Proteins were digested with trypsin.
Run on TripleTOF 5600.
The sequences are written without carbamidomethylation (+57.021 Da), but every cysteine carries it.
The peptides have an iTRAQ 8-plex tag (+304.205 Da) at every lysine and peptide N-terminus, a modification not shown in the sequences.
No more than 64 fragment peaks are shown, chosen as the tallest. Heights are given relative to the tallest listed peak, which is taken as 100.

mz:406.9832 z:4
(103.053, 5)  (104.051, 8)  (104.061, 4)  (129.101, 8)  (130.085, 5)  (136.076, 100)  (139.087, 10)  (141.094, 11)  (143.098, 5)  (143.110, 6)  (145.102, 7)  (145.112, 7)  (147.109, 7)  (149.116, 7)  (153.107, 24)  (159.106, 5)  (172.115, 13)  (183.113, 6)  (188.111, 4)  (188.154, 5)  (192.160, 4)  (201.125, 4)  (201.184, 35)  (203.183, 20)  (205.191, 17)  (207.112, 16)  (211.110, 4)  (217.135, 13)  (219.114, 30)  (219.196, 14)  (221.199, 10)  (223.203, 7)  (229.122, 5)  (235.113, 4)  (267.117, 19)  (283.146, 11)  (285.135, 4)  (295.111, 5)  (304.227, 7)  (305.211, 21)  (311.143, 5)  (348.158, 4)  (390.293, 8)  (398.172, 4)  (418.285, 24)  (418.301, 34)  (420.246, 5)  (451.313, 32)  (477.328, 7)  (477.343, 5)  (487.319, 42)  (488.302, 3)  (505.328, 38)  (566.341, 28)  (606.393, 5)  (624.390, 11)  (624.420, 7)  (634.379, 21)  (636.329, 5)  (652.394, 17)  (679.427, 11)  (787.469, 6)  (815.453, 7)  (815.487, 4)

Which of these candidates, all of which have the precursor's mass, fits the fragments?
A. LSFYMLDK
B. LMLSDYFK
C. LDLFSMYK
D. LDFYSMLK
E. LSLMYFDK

Best fit: A
Matches (b and y ions) = 7 for A, 2 for B, 2 for C, 2 for D and 4 for E.

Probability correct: 99%
Peak assignments: 104.051: M immonium; 136.076: Y immonium; 267.117: YM-28 internal; 295.111: YM internal; 305.211: cleaved tag; 398.172: SFY internal; 418.301: b1; 451.313: y1; 477.328: a2; 487.319: b2-18; 505.328: b2; 566.341: y2; 624.390: a3; 634.379: b3-18; 652.394: b3; 679.427: y3; 815.453: b4